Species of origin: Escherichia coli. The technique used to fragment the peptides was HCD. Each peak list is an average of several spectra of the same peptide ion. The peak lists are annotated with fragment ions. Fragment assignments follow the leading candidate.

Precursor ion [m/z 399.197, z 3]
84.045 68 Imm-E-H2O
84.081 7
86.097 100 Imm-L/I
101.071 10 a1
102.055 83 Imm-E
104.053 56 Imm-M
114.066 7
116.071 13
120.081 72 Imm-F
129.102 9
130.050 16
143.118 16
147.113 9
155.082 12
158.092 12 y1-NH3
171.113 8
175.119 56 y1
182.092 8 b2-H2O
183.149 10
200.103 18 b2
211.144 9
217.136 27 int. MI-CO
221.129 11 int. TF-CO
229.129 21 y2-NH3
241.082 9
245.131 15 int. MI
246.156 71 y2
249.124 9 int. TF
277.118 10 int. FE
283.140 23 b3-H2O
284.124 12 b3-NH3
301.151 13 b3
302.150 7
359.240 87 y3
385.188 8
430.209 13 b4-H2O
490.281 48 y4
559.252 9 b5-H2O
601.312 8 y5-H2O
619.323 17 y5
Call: QATFEEMIAR
Confidence: almost certain, 99%
Modifications: none; Calculated monoisotopic mass: 1194.5703 Da; Share of listed intensity explained: 86%; Organism: Escherichia coli; Order not shown by the fragments: Q1-A2, F4-E5